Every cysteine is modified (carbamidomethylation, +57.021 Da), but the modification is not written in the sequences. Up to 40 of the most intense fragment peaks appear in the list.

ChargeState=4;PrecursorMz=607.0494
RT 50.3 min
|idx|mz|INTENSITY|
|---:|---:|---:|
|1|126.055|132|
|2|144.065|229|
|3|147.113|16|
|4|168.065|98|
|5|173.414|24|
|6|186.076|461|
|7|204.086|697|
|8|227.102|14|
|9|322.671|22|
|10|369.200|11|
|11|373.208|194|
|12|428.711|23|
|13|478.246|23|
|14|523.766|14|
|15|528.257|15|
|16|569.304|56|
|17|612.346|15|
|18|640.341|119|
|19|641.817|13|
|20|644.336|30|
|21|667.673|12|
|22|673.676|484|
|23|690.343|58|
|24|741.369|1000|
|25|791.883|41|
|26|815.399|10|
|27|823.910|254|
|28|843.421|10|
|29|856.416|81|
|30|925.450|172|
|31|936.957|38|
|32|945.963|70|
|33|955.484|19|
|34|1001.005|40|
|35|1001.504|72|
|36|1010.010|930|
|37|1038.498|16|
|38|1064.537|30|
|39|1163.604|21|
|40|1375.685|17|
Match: no confident match
Observed mass: 2424.168 Da

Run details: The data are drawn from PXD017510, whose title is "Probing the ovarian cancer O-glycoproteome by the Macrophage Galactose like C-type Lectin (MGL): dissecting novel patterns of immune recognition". Source organism: Homo sapiens. The study probes the ovarian cancer O-glycoproteome for Tn-carrying glycopeptides that bind the dendritic cell lectin MGL, using lectin weak affinity chromatography with MGL or VVA on glycoengineered ovarian cancer cells (COSMC knockout SimpleCells) and tumor tissues. These runs are VVA-enriched glycopeptides from total cell lysate or secretome of two ovarian cancer cell lines. Proteins were digested with trypsin. The fragmentation method was HCD, and the measurements were made on Orbitrap Fusion.